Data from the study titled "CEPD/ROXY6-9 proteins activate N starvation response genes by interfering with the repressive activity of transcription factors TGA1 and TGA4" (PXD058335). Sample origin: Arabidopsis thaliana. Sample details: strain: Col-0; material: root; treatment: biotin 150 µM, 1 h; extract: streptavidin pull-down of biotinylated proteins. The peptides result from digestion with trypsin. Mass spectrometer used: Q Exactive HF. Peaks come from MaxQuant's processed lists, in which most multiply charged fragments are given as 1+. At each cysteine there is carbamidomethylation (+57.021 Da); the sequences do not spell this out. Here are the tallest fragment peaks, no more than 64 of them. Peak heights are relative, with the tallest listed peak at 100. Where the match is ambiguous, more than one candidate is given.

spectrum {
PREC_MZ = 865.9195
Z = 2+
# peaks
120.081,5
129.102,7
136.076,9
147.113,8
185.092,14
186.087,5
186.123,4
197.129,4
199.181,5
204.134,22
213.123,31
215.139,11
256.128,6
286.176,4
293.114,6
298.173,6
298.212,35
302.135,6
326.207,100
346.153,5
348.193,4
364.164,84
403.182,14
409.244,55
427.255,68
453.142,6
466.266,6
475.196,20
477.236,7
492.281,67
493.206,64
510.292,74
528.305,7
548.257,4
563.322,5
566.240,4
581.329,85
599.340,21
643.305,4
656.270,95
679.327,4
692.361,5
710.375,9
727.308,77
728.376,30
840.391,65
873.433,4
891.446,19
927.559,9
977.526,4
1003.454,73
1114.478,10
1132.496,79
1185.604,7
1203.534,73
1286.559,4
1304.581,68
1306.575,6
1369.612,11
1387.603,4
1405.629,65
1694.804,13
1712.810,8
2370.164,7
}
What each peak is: y1 at 147.11, y2 at 204.13, y3 at 364.16, y4 at 493.21, y5 at 656.27, y6 at 727.31, y7 at 840.39, y8 at 1003.45, y9 at 1132.50, y10 at 1203.53, y11 at 1304.58, y12 at 1405.63, b2 at 213.12, b3 at 326.21, b4 at 427.26, b5 at 528.31, b6 at 599.34, b7 at 728.38, b8 at 891.45, y1-H2O at 129.10, y2-H2O at 186.12, y3-H2O at 346.15, y4-H2O at 475.20, y9-H2O at 1114.48, y11-H2O at 1286.56, b4-H2O at 409.24, b5-H2O at 510.29, b6-H2O at 581.33, b7-H2O at 710.38, b8-H2O at 873.43, a3 at 298.21, internal LT-H2O at 197.13, internal LT at 215.14, internal ALT at 286.18, internal EY at 293.11, internal TAE at 302.14, internal YLA at 348.19, internal TTAE at 403.18, internal YEC at 453.14, internal AEYL at 477.24, immonium Y at 136.08
Match: [Formyl]-IALTTAEYLAYECGK (confidence 0.90)
PTMs: formylation on the N-terminus; Theoretical neutral mass: 1729.8233 Da; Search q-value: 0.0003